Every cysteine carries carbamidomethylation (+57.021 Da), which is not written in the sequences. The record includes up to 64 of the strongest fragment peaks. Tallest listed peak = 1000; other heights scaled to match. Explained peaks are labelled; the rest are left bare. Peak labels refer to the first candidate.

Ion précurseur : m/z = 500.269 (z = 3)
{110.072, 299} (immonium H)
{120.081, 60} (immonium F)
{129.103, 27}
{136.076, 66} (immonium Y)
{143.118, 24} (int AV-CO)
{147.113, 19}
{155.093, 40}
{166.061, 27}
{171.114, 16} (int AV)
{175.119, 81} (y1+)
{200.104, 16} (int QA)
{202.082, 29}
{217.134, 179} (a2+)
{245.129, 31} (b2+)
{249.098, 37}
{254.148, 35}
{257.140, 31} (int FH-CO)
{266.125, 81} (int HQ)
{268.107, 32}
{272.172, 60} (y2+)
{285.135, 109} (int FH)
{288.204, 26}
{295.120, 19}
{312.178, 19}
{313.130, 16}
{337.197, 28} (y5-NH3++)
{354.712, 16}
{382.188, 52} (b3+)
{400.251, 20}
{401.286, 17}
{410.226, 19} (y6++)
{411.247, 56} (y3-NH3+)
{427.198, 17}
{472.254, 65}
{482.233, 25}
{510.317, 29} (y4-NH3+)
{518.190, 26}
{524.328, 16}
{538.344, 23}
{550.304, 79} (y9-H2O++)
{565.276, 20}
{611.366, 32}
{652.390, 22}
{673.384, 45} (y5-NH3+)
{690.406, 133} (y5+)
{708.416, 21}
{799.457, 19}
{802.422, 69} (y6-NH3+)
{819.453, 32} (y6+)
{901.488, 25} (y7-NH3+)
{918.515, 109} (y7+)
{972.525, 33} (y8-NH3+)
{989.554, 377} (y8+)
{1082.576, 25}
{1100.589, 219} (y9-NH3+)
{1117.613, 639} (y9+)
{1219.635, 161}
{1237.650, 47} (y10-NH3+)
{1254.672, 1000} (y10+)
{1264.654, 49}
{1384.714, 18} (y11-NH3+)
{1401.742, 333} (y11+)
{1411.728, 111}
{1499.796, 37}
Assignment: PFHQAVEYVRPR (0.99)
Modified residues: none
Theoretical neutral mass: 1497.7841 Da
Explained intensity: 81%
Bond coverage: 9 of 11
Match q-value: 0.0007
Organism: Sordaria macrospora
Precursor neutral mass: 1497.785 Da

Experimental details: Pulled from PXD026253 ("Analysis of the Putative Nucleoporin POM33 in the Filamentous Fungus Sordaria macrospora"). In terms of species, the sample is from Sordaria macrospora. Conditions of this sample: material: mycelium; medium: biomalt maize medium (BMM), liquid; time: 3 days growth; extract: anti-TagRFP-T pulldown, in-gel tryptic digest. The proteins had been digested by trypsin. Acquisition instrument: Q Exactive HF. Where isotope peaks gave a fragment's charge, it was converted to its singly charged m/z.